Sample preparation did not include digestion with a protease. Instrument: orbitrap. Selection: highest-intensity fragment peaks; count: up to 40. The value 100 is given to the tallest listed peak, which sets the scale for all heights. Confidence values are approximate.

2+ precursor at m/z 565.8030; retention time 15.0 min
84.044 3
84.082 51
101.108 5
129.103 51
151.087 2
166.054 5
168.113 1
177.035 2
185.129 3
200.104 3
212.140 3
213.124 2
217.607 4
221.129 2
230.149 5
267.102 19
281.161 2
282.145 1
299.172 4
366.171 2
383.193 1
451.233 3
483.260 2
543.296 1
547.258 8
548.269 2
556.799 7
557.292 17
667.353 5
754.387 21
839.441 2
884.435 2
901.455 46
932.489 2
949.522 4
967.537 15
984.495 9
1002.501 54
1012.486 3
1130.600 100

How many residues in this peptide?
Peptide length = 9 residues.

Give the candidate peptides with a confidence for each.
* KTFSSRKNY (0.99)

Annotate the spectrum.
Imm-K-NH3: 84.082
a1: 101.108
b2-H2O: 212.140
b2-NH3: 213.124
b2: 230.149
y7²⁺: 451.233
parent-H2O²⁺: 556.799
parent-NH3²⁺: 557.292
y5: 667.353
y6: 754.387
y7-NH3: 884.435
y7: 901.455
b8-NH3: 932.489
b8: 949.522
y8-H2O: 984.495
y8: 1002.501
parent: 1130.600